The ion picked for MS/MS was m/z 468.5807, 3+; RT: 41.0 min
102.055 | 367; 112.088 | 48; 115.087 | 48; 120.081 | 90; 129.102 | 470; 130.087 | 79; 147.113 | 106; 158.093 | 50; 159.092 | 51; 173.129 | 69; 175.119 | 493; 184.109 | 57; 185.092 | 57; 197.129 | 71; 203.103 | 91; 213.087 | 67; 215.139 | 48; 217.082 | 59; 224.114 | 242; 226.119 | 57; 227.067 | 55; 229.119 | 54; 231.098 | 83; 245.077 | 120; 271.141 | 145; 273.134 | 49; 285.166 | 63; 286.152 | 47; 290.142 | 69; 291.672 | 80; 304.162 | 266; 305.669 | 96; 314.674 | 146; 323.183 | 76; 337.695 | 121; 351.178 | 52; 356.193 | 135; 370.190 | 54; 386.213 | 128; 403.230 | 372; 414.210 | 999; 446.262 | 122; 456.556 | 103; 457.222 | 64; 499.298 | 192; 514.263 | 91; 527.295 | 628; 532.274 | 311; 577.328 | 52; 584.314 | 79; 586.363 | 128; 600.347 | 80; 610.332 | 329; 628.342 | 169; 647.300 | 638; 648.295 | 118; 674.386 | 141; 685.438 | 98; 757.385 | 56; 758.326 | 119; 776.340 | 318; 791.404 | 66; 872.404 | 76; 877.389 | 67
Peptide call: [+57.0215]-VNWATTPSSQKK
How sure: uncertain, 40%
Also possible: none of these - uncertain, 60%
Neutral mass: 1402.720 Da
Explained peaks: {"a1+": 129.102, "y1-NH3+": 130.087, "y1+": 147.113, "imm W": 159.092, "b2+": 271.141, "y6++": 337.695, "b3+": 457.222, "y5+": 577.328, "y6+": 674.386}

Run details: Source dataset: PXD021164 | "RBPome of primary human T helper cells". Biological source: Homo sapiens. Enzyme used for proteolysis: trypsin. Instrument used: Q Exactive HF. Fragmentation used: HCD.